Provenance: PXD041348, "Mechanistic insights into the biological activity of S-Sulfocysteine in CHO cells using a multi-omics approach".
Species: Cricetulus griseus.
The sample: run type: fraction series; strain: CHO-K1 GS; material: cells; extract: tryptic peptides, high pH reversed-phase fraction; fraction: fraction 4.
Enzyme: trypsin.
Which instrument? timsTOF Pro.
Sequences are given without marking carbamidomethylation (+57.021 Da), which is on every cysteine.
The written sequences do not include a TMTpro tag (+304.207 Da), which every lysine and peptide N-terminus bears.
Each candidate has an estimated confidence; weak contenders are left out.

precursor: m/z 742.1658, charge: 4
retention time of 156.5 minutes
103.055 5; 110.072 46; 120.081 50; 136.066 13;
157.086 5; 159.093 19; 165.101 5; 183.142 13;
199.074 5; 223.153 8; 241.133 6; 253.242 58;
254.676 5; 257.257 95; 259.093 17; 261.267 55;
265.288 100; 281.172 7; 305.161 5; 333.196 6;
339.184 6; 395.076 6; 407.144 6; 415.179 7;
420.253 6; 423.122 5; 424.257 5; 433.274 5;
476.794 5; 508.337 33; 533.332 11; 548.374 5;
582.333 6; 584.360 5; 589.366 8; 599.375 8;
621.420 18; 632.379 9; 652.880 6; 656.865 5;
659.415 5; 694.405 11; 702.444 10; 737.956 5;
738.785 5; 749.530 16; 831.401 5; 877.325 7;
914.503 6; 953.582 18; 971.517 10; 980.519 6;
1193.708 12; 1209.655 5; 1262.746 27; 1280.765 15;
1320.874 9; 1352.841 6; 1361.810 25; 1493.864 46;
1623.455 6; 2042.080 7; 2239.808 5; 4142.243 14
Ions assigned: 508.337: y2 +GK, 254.676: y2^2, 621.420: y3 +L, 433.274: b1 +Q, 589.366: b3 +GV, 702.444: b4 +L, 420.253: b5^2 +H, 476.794: b6^2 +L, 533.332: b7^2 +L, 1193.708: b8 +Q, 1280.765: b9 +S, 1493.864: b11 +VN, 971.517: b15^2, 1209.655: y8-17, 1262.746: b9-18, 632.379: b9-17^2, 1361.810: b10-18, 110.072: imm H, 120.081: imm F
Match: QGVLHLLQSVNMDSDQFQLGK
Est. probability: 0.90
Competing matches: -
Molecular formula: C118[13C]14H215N31[15N]4O39S
Precursor error: +11.9 ppm
Backbone bonds with an ion: 12 of 20
Observed mass: 2964.634 Da